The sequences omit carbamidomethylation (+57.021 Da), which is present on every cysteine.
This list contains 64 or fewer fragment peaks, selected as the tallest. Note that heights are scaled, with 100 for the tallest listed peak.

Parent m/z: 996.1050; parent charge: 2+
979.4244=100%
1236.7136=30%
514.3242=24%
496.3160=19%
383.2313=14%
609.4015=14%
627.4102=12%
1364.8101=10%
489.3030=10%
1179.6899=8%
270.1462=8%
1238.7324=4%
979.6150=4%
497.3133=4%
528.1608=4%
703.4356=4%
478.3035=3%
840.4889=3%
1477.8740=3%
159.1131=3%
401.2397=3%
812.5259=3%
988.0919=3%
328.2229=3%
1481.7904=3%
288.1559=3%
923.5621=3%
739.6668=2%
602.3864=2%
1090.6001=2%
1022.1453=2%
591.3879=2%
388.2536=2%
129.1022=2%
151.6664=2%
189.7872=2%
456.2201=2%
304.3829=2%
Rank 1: SVTLLIKGPNKHTLTQIK
Chance of being right: 99%
PTMs: none; Monoisotopic mass: 1990.1939 Da; Mass error: +0.8 ppm; Share of listed intensity explained: 55%; Backbone bonds with an ion: 11 of 17; Species: Homo sapiens; Measured neutral mass: 1990.195 Da
Matched peaks: [(129.10, "y1-H2O"), (159.11, "a2"), (270.15, "b3-H2O"), (288.16, "b3"), (328.22, "int. TLL"), (383.23, "b4-H2O"), (388.25, "y3"), (401.24, "b4"), (489.30, "y4"), (496.32, "b5-H2O"), (514.32, "b5"), (602.39, "y5"), (609.40, "b6-H2O"), (627.41, "b6"), (703.44, "y6"), (812.53, "b8"), (840.49, "y7"), (1179.69, "y10"), (1236.71, "y11"), (1364.81, "y12"), (1477.87, "y13")]

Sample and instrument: The sample derives from Homo sapiens. Digested with trypsin. Fragmentation type: HCD.